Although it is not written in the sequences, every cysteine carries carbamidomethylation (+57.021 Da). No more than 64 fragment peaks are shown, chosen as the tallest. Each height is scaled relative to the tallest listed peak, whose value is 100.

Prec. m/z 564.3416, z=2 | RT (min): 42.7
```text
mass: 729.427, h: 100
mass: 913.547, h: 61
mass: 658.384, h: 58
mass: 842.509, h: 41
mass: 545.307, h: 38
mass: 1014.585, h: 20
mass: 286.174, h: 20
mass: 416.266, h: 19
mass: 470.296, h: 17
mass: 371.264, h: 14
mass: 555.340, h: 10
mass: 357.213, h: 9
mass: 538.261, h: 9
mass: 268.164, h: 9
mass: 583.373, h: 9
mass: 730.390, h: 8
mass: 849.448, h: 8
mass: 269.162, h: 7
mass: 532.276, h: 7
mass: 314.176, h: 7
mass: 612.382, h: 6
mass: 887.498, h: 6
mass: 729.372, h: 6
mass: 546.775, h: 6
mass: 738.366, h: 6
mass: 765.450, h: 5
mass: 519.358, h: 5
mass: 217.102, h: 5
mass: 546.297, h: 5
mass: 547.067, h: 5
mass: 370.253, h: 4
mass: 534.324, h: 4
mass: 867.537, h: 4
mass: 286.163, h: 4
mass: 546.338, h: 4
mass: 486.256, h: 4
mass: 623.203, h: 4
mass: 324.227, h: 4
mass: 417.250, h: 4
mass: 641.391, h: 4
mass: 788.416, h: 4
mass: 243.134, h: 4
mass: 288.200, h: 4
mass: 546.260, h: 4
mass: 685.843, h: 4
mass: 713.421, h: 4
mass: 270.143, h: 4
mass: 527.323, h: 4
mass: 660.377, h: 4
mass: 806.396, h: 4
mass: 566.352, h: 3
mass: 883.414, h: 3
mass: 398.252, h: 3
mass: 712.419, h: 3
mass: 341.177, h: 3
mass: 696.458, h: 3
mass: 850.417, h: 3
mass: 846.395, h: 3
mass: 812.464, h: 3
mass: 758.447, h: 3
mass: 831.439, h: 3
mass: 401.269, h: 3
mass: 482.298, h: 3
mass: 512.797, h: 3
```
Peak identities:
mz,ion
416.266,y4
545.307,y5
658.384,y6
729.427,y7
842.509,y8
913.547,y9
1014.585,y10
286.174,b3
470.296,b5
583.373,b6
712.419,b7
398.252,y4-18
268.164,b3-18
765.450,b8-18
555.340,precursor-18^2
243.134,int LE
357.213,int TALA
Rank 1: LTALALEALGR (confident)
Modifications: none
Molecular formula: C50H90N14O15
Mass error: -2.1 ppm
Share of listed intensity explained: 66%
Bonds covered: 7 of 10
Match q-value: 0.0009
Protein match: Acetyltransferase, GNAT family (CCNA_00859, A0A0H3C7Z7)

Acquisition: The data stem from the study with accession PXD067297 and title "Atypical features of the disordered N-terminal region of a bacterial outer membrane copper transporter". The biological material was derived from Caulobacter vibrioides NA1000. Proteolysis was carried out with trypsin. For these measurements the instrument was timsTOF Pro.